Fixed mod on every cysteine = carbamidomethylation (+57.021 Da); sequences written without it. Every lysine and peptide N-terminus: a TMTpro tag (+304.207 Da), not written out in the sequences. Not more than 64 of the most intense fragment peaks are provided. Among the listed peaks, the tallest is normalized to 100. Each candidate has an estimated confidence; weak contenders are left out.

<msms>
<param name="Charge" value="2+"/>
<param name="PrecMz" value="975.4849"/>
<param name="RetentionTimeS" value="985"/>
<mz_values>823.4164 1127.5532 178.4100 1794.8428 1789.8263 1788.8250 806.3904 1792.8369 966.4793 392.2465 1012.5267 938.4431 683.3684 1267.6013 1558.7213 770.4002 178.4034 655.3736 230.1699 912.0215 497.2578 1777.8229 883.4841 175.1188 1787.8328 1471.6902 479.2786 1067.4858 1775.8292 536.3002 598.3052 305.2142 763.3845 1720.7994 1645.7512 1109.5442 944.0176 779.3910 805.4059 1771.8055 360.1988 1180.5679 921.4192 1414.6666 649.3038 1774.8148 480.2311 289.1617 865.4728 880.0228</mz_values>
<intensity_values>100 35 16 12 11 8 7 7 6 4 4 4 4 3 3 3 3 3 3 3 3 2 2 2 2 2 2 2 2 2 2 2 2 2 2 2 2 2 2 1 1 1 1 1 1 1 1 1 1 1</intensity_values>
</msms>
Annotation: 175.1188 (y1 +R), 289.1617 (y2 +N), 360.1988 (y3 +A), 497.2578 (y4 +H), 598.3052 (y5 +T), 823.4164 (y7 +PQ), 938.4431 (y8 +D), 1067.4858 (y9 +E), 1180.5679 (y10 +L), 1267.6013 (y11 +S), 1414.6666 (y12 +F), 1471.6902 (y13 +G), 1558.7213 (y14 +S), 392.2465 (b1 +S), 479.2786 (b2 +S), 536.3002 (b3 +G), 683.3684 (b4 +F), 770.4002 (b5 +S), 883.4841 (b6 +L), 1012.5267 (b7 +E), 1127.5532 (b8 +D), 480.2311 (y4-NH3), 805.4059 (y7-H2O), 806.3904 (y7-NH3), 921.4192 (y8-NH3), 865.4728 (b6-H2O), 1109.5442 (b8-H2O), 655.3736 (a4), 966.4793 (p-H2O 2+), 649.3038 (int(PQTHAN)), 305.2142 (whole tag)
Top hit: SSGFSLEDPQTHANR
Probability correct: 0.99
Runners-up: n/a
PTMs: only the fixed ones; Precursor mass error: -0.6 ppm; Share of listed intensity explained: 72%; Backbone bonds with an ion: 13 of 14; Species: Homo sapiens

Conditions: The specimen is from Homo sapiens. The sample: strain: HCT116; material: cell lysate; extract: soluble fraction after 48-58 °C heat gradient; multiplexed treatments: water control, O-acetyl-ADP-ribose, ADP-ribose, nicotinamide, NAD, AMP (1 mM each). Proteolysis: trypsin. Fragmentation by HCD; spectra measured on Orbitrap Fusion Lumos.